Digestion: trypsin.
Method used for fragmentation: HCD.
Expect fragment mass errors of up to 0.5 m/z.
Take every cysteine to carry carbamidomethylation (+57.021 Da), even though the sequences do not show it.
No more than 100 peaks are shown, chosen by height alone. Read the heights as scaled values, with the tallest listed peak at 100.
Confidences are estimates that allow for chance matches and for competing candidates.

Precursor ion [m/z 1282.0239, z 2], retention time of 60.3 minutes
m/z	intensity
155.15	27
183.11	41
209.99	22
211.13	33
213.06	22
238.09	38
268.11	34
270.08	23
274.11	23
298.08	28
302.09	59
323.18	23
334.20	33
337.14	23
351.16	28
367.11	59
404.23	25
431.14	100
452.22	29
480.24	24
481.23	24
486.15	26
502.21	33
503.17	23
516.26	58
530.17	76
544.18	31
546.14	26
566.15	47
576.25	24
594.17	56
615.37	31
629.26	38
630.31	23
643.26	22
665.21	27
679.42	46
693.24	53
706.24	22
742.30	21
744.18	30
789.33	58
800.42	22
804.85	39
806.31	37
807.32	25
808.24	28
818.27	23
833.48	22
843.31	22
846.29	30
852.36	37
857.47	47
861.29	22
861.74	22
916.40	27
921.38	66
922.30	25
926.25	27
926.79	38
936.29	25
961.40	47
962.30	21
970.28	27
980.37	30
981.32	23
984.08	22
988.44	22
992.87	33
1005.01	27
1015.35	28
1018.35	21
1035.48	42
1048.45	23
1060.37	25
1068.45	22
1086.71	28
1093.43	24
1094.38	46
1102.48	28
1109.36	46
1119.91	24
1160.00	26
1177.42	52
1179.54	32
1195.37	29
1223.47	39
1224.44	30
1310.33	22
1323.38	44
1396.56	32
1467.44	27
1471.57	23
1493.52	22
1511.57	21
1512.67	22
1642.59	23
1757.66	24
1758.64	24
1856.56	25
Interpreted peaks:
- y9, 1035.48
- y10 +C, 1195.37
- y11 +Q, 1323.38
- y14 +GDF, 1642.59
- y15 +D, 1757.66
- y16 +V, 1856.56
- b2 +LP, 211.13
- b3 +G, 268.11
- b5 +M(ox)E, 544.18
- b7 +YV, 806.31
- b8 +D, 921.38
- b10 +GD, 1093.43
- b14^2+, 833.48
- y9-NH3, 1018.35
- b13-NH3, 1511.57
- a2, 183.11
- a5, 516.26
- y20^2+ or y10-H2O, 1177.42
- b7 13C, 807.32
- b8 13C, 922.30
- b13-NH3 13C, 1512.67
- y15 13C, 1758.64
Putative IDs:
- LPGM(ox)EYVDGDFQCHTFDSSNVE	confident, 98%
Mods: oxidation on M4 | Calculated monoisotopic mass: 2562.0315 Da | Mass error: +0.7 ppm | Matched intensity: 23% | Backbone bonds with an ion: 11 of 21 | Residues the ladder does not order: L1-P2, M4-E5, G9-D10, T15-E22